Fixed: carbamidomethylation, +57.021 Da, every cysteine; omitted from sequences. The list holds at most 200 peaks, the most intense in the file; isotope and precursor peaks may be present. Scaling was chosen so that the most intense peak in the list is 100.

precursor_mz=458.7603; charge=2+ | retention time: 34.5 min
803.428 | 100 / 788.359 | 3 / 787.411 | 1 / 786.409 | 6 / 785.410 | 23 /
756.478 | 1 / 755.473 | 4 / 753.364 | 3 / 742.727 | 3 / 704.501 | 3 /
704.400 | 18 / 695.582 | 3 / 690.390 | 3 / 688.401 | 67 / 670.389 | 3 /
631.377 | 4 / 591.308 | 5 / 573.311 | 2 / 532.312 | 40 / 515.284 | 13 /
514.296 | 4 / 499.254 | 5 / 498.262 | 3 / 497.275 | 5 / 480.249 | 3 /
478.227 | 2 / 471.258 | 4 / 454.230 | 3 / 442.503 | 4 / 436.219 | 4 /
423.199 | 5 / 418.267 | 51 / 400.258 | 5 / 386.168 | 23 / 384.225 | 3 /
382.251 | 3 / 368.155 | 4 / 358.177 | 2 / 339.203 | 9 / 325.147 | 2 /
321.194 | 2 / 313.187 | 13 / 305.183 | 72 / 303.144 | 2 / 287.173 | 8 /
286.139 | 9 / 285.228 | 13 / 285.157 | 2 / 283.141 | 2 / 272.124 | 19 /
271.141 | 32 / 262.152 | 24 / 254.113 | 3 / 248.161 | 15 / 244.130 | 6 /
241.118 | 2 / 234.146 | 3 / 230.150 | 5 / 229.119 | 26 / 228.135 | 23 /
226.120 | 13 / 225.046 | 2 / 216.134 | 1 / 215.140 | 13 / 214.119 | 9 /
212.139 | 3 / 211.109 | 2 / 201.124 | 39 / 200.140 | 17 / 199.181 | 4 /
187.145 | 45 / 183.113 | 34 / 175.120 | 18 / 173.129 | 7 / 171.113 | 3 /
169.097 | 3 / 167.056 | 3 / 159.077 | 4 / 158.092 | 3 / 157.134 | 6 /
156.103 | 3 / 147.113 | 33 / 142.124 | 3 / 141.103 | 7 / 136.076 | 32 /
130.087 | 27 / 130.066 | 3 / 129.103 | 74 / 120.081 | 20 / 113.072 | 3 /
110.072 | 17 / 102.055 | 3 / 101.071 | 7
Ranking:
#1 IDGVNLGTK (confidence 99%)
Modified residues: none; Mass error: +3.8 ppm; Matched intensity: 65%; Bond coverage: 8 of 8; Observed mass: 915.506 Da; Order taken from the database: none
Assignments: y8 803.43 | y1-H2O 129.10 | y3 305.18 | y7 688.40 | y4 418.27 | y5 532.31 | a2 201.12 | y1 147.11 | int(GVN) 271.14 | y1-NH3 130.09 | b2 229.12 | int(NL) 228.14 | int(DGVN) 386.17 | y8-H2O 785.41 | int(DGV) 272.12 | int(NL-CO) 200.14 | y2 248.16 | y5-NH3 515.28 | int(VN) 214.12 | b3 286.14 | y3-H2O 287.17 | y8-H2O+i 786.41 | b5 499.25 | y4-H2O 400.26 | y2-H2O 230.15 | y6 631.38 | y5-H2O 514.30 | a5 471.26 | int(GT) 159.08 | y7-H2O 670.39 | int(GVNL) 384.23 | int(LG) 171.11 | int(NLG) 285.16 | b2-H2O 211.11 | y8-H2O+2i 787.41

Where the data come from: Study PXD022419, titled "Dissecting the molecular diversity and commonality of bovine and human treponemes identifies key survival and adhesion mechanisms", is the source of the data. The sample: material: cell pellet. The proteins were cleaved with trypsin. The instrument was Q Exactive.